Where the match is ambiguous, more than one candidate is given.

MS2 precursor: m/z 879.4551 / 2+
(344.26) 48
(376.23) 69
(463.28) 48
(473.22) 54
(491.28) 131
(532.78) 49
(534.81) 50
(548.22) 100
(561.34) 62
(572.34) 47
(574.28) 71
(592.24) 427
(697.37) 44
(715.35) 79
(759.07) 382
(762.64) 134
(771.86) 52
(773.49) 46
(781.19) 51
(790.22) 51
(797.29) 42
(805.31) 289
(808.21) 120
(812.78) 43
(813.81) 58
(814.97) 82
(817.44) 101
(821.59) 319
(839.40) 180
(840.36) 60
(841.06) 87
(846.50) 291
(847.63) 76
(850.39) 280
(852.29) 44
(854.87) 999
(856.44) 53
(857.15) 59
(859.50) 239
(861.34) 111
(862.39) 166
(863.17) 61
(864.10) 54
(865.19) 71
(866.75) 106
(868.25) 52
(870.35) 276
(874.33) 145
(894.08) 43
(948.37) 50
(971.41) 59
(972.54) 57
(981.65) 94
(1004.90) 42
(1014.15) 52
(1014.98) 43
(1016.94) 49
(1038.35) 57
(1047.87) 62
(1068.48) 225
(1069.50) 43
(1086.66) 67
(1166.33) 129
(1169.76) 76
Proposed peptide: (+229.16)-NFTPPS(+79.97)PFANK(+229.16) (0.98)
Modified residues: a TMT 6/10/11-plex tag on the N-terminus, phosphorylation on S6 and a TMT 6/10/11-plex tag on K11; Monoisotopic mass: 1756.8955 Da; Source protein: Ubinuclein-1 (UBN1, Q9NPG3); Location: 816-826; Protein's organism: Homo sapiens; Measured neutral mass: 1756.896 Da
Fragment annotation: 376.23: y1 | 561.34: y3 | 805.31: y5 | 1166.33: y8 | 344.26: b1 | 491.28: b2 | 592.24: b3 | 874.33: y6-H3PO4 | 971.41: y7-H3PO4 | 1068.48: y8-H3PO4 | 574.28: b3-H2O | 463.28: a2 | 870.35: precursor-H2O++

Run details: Species of origin: Homo sapiens. The peptides result from digestion with trypsin. MS/MS on Orbitrap Fusion Lumos, fragmentation by CID. Fragment tolerance: 0.5 m/z.